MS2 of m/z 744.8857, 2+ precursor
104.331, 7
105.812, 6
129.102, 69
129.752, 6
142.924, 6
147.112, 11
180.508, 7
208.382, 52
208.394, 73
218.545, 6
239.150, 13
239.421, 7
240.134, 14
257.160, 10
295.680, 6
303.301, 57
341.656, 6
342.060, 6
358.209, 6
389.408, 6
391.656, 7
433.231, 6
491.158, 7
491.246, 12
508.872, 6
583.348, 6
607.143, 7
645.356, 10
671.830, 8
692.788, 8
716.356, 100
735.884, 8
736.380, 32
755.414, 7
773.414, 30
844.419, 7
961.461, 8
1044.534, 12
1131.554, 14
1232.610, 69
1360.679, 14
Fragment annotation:
* 129.102 = y1-H2O
* 147.112 = y1
* 239.150 = b2-H2O
* 240.134 = b2-NH3
* 257.160 = b2
* 358.209 = b3
* 491.246 = y4
* 645.356 = b6
* 671.830 = b12++
* 716.356 = y6
* 735.884 = precursor-H2O++
* 736.380 = precursor-NH3++
* 773.414 = b7
* 844.419 = y7
* 1044.534 = y9
* 1131.554 = y10
* 1232.610 = y11
* 1360.679 = y12
What it could be:
1. KQTSSLQPQSQEK - 0.99
Theoretical neutral mass: 1487.7580 Da; Error: -0.8 ppm; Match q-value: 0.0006; Neutral mass: 1487.757 Da; Order not shown by the fragments: S5-L6, P8-Q9, S10-E12

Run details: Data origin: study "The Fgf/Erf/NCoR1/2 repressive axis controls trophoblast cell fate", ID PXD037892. The biological source of the sample is Mus musculus. Experimental condition: strain: TSGFP trophoblast stem cell line; material: trophoblast stem cells; genotype: Tbl1x-3xFlag overexpression; treatment: PD0325901; dose: 3 µM; extract: anti-FLAG co-immunoprecipitation of nuclear extract, on-bead digest; method: Q Exactive HF. Proteins were subjected to digestion with trypsin. The method of fragmentation was HCD.